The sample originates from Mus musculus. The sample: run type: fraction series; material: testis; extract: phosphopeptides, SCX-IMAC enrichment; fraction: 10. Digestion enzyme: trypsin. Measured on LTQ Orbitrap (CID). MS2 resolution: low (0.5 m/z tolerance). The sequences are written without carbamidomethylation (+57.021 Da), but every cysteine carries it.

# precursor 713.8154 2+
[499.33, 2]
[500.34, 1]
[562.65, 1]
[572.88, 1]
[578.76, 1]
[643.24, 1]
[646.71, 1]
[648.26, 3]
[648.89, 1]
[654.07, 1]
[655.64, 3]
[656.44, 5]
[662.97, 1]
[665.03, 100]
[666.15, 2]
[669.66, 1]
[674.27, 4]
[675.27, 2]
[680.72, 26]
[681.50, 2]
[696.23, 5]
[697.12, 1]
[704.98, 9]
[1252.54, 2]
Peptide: TAMGSNQAS(ph)PARR (90%); or TAMGS(ph)NQASPARR (5%)
Too few site-determining ions to place the modification firmly.
Molecular formula: C52H92N21O22PS | Calculated mass: 1425.6184 Da | Mass error: -1.5 ppm | Cleavages seen: 2 of 12 | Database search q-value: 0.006 | From protein: Protein Niban 1 (Niban1, Q3UW53) | Residues: 587-599 | Taxon: Mus musculus | Neutral mass: 1425.616 Da
Ions assigned for the leading candidate: 499.33 (y(4)+); 1252.54 (b(12)+); 648.26 (y(5)-H2O+); 665.03 (precursor-H3PO4++); 704.98 (precursor-H2O++)